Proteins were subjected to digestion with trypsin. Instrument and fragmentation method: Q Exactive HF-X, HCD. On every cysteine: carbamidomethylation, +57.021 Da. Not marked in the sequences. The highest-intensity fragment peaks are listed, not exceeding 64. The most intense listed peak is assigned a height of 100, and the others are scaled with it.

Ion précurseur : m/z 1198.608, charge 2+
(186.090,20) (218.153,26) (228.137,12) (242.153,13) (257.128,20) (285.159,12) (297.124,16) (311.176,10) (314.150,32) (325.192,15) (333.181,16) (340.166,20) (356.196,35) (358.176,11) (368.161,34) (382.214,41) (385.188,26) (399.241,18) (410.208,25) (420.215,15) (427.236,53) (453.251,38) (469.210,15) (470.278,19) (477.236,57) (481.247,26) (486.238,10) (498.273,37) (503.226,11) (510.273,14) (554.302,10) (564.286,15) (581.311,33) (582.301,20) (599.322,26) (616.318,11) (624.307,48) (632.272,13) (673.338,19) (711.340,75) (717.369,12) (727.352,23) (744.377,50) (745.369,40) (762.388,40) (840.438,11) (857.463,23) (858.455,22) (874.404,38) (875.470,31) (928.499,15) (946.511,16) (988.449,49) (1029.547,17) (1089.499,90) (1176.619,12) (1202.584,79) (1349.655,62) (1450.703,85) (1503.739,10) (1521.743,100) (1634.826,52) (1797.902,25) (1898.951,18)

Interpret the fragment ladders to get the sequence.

The precursor, m/z 1198.608 with charge state 2+, has neutral mass 2395.201 Da.

y series, read from the C-terminus, beginning at water plus a proton (19.018):
y2 218.153: +199.135 = a gap, perhaps A + K
y3 333.181: +115.028 = D
y4 420.215: +87.034 = S
y5 477.236: +57.021 = G
y6 624.307: +147.071 = F
y7 711.340: +87.033 = S
y8 874.404: +163.064 = Y
y9 988.449: +114.045 = N
y10 1089.499: +101.050 = T
y11 1202.584: +113.085 = L/I
y12 1349.655: +147.071 = F
y13 1450.703: +101.048 = T
y14 1521.743: +71.040 = A
y15 1634.826: +113.083 = L/I
y16 1797.902: +163.076 = Y
y17 1898.951: +101.049 = T
Step from the last y ion to MH+: 497.26 = an unassigned stretch

b ions in order from the N-terminus, measured from a proton (1.007):
b? 242.153: +241.146 = a gap, perhaps L/I + Q
b? 356.196: +114.043 = N
b? 427.236: +71.040 = A
b? 498.273: +71.037 = A
b? 599.322: +101.049 = T
b? 762.388: +163.066 = Y
b? 875.470: +113.082 = L/I
b? 946.511: +71.041 = A

That gives [241.146]NAATYLATFLTNYSFGSD[199.135]; these steps do not settle the rest. Leu and Ile weigh the same, so both are written L.

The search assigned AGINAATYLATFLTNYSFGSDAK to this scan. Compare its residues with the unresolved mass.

241.146 Da is AGI, whose residues add up to 241.143.
199.135 Da is AK, whose residues add up to 199.132.
The whole peptide comes to 2395.170 Da, against 2395.201 measured.

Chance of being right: 0.99
Labelled peaks: 186.090 = int(NA), 218.153 = y(2), 228.137 = int(IN), 242.153 = b(3), 257.128 = int(NAA), 285.159 = int(GIN), 333.181 = y(3), 356.196 = b(4), 358.176 = int(NAAT), 399.241 = a(5), 410.208 = b(5)-NH3, 420.215 = y(4), 427.236 = b(5), 470.278 = a(6), 477.236 = y(5), 481.247 = b(6)-NH3, 498.273 = b(6), 581.311 = b(7)-H2O, 582.301 = b(7)-NH3, 599.322 = b(7), 624.307 = y(6), 711.340 = y(7), 744.377 = b(8)-H2O, 762.388 = b(8), 857.463 = b(9)-H2O, 858.455 = b(9)-NH3, 874.404 = y(8), 875.470 = b(9), 928.499 = b(10)-H2O, 946.511 = b(10), 988.449 = y(9), 1029.547 = b(11)-H2O, 1089.499 = y(10), 1176.619 = b(12)-H2O, 1202.584 = y(11), 1349.655 = y(12), 1450.703 = y(13), 1503.739 = y(14)-H2O, 1521.743 = y(14), 1634.826 = y(15), 1797.902 = y(16), 1898.951 = y(17)